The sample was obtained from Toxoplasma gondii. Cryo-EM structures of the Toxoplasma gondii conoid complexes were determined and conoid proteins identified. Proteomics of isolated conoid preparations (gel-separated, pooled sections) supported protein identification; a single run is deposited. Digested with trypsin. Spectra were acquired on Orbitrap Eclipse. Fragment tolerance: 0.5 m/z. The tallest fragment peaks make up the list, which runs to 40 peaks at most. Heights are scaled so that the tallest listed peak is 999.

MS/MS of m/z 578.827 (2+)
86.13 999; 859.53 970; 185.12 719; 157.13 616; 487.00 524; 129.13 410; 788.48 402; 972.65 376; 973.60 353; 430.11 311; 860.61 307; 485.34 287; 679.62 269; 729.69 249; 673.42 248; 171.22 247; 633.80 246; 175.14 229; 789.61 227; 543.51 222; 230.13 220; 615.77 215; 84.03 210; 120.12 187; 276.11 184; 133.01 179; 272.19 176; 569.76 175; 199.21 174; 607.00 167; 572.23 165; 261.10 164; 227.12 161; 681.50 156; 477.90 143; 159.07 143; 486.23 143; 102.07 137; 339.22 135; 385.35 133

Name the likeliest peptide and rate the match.
ALIADTHFLR
How sure: 99%

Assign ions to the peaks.
imm L/I 86.13 | y7 859.53 | b2 185.12 | a2 or y1-H2O 157.13 | y8^2 487.00 | y6 788.48 | y8 972.65 | y7^2 430.11 | y7 isotope 860.61 | y5 673.42 | y1 175.14 | y6 isotope 789.61 | y9^2 543.51 | imm F 120.12 | precursor-H2O^2 569.76

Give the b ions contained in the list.
b2.

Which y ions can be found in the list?
y1, y5, y6, y7, y8 and y9.

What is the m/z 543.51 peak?
The peak at m/z 543.51 is y9^2: the last 9 residues (LIADTHFLR), charge 2+.

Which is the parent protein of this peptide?
Uncharacterized protein (TGME49_248130, S8EVD1), residues 732 to 741.